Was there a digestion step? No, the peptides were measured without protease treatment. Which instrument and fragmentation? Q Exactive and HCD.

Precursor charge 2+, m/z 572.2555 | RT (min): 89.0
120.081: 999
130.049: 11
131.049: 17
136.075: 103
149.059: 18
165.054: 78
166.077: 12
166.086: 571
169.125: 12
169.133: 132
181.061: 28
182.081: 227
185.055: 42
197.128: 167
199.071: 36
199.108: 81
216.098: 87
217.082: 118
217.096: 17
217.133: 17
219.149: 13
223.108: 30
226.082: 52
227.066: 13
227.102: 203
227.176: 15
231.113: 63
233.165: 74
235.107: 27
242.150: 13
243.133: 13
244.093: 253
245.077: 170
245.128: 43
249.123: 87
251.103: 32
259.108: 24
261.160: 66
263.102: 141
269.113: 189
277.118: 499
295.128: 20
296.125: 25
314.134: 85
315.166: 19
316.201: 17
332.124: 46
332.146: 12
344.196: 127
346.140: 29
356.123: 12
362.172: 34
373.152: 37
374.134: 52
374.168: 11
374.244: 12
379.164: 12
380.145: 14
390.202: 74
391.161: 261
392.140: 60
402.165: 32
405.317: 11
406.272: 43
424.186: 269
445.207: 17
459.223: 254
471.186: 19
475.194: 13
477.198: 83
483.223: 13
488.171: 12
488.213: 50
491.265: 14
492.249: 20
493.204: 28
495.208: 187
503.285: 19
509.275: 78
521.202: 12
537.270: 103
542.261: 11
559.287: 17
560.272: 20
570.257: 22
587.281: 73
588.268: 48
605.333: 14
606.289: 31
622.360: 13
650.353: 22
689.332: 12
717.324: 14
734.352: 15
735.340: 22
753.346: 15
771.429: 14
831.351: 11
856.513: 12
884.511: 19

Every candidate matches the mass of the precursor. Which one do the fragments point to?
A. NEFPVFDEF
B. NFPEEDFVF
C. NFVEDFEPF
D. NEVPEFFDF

(A)

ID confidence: 0.99
Annotated peaks: 120.081 = F immonium, 166.086 = y1, 169.133 = internal PV-CO, 197.128 = internal PV, 216.098 = a2, 217.082 = internal DE-CO, 217.133 = internal FP-CO, 226.082 = b2-H2O, 227.066 = b2-NH3, 235.107 = internal FD-CO, 244.093 = b2, 245.077 = internal DE, 245.128 = internal FP, 263.102 = internal FD, 277.118 = y2-H2O, 295.128 = y2, 344.196 = internal FPV, 362.172 = internal VFD, 373.152 = b3-H2O, 374.134 = b3-NH3, 374.168 = internal EFP, 391.161 = b3, 459.223 = internal PVFD, 471.186 = b4-NH3, 488.213 = b4, 491.265 = internal FPVF, 559.287 = a5, 570.257 = b5-NH3, 587.281 = b5, 588.268 = internal PVFDE, 717.324 = b6-NH3, 734.352 = b6, 735.340 = y6-H2O, 753.346 = y6